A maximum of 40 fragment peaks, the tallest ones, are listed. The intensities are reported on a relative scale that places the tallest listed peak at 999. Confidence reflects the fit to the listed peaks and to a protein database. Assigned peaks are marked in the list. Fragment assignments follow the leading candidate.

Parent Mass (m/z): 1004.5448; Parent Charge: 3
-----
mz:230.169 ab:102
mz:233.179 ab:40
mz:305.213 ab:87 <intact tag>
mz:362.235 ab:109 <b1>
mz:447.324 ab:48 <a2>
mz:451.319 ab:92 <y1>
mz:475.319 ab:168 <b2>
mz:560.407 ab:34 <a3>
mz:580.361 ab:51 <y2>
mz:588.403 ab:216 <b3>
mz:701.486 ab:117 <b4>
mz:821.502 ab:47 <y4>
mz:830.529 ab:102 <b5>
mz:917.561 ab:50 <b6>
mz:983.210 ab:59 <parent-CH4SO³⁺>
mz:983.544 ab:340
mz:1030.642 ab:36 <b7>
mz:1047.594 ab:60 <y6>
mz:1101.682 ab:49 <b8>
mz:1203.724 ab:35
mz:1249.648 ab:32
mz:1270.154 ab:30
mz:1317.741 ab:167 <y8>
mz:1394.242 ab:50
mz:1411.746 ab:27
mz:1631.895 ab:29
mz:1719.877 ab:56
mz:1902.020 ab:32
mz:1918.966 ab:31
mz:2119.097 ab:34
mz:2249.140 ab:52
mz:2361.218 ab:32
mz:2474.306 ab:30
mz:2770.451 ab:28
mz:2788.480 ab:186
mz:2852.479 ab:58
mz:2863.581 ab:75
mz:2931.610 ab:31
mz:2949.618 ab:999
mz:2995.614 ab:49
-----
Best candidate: (+304.21)-GLLIESLATM(+15.99)ETDNRPELQEK(+304.21) [99%]
Precursor mass error: -0.5 ppm
Cleavages seen: 13 of 20
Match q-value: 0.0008
Taxon: Mus musculus
Precursor neutral mass: 3010.613 Da
Order not shown by the fragments: T9-D13, N14-R15, P16-E17, L18-Q19

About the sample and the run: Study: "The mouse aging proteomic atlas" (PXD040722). The sample was obtained from Mus musculus. Sample conditions: strain: C57BL/6J; genotype: wild type; mixed in run: ages 6, 15, 24 and 30 months. The proteins underwent trypsin digestion. Mass spectrometer used: Orbitrap Fusion Lumos.